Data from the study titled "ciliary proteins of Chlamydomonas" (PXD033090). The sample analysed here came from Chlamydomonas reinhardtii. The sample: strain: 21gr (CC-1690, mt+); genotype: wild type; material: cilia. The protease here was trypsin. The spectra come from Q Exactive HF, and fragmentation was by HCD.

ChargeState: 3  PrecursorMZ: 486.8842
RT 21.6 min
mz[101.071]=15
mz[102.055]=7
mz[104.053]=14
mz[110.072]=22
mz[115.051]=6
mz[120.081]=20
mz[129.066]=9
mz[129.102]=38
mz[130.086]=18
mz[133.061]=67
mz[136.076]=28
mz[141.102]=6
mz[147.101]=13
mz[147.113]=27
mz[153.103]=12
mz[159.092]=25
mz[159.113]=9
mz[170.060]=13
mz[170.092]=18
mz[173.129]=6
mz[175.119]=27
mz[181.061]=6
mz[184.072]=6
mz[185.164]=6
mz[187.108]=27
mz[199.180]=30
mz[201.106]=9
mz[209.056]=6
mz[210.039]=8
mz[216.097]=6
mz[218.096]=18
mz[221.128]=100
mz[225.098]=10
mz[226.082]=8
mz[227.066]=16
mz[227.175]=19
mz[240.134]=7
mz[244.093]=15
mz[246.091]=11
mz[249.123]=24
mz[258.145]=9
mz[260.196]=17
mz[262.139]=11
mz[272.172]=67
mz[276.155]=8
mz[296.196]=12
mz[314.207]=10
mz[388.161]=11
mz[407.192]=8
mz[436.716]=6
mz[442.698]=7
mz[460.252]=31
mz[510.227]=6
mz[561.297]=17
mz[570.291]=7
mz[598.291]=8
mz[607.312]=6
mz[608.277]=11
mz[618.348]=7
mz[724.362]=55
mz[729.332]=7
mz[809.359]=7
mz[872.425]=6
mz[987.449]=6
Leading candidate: DQPMDHQSLMEK
ID confidence: almost certain, 99%
Also possible: n/a
PTMs: none | Calculated mass: 1457.6279 Da | Precursor error: +2.0 ppm | Intensity explained: 23% | Backbone bonds with an ion: 7 of 11 | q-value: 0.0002 | Order not fixed by the main ion series: D1-Q2, P3-M4, H6-Q7, S8-L9
Labelled peaks:
mz[101.071]=15 [immonium Q]
mz[102.055]=7 [immonium E]
mz[104.053]=14 [immonium M]
mz[110.072]=22 [immonium H]
mz[115.051]=6 [n/a]
mz[120.081]=20 [n/a]
mz[129.066]=9 [n/a]
mz[129.102]=38 [y1-H2O]
mz[130.086]=18 [y1-NH3]
mz[133.061]=67 [n/a]
mz[136.076]=28 [n/a]
mz[141.102]=6 [n/a]
mz[147.101]=13 [n/a]
mz[147.113]=27 [y1]
mz[153.103]=12 [n/a]
mz[159.092]=25 [n/a]
mz[159.113]=9 [n/a]
mz[170.060]=13 [n/a]
mz[170.092]=18 [n/a]
mz[173.129]=6 [n/a]
mz[175.119]=27 [n/a]
mz[181.061]=6 [n/a]
mz[184.072]=6 [n/a]
mz[185.164]=6 [n/a]
mz[187.108]=27 [n/a]
mz[199.180]=30 [n/a]
mz[201.106]=9 [n/a]
mz[209.056]=6 [n/a]
mz[210.039]=8 [n/a]
mz[216.097]=6 [a2]
mz[218.096]=18 [n/a]
mz[221.128]=100 [n/a]
mz[225.098]=10 [n/a]
mz[226.082]=8 [b2-H2O]
mz[227.066]=16 [b2-NH3]
mz[227.175]=19 [n/a]
mz[240.134]=7 [n/a]
mz[244.093]=15 [b2]
mz[246.091]=11 [n/a]
mz[249.123]=24 [n/a]
mz[258.145]=9 [y2-H2O]
mz[260.196]=17 [n/a]
mz[262.139]=11 [n/a]
mz[272.172]=67 [n/a]
mz[276.155]=8 [y2]
mz[296.196]=12 [n/a]
mz[314.207]=10 [n/a]
mz[388.161]=11 [n/a]
mz[407.192]=8 [y3]
mz[436.716]=6 [y7 2+]
mz[442.698]=7 [n/a]
mz[460.252]=31 [n/a]
mz[510.227]=6 [n/a]
mz[561.297]=17 [n/a]
mz[570.291]=7 [n/a]
mz[598.291]=8 [n/a]
mz[607.312]=6 [y5]
mz[608.277]=11 [y10 2+]
mz[618.348]=7 [n/a]
mz[724.362]=55 [n/a]
mz[729.332]=7 [n/a]
mz[809.359]=7 [n/a]
mz[872.425]=6 [y7]
mz[987.449]=6 [y8]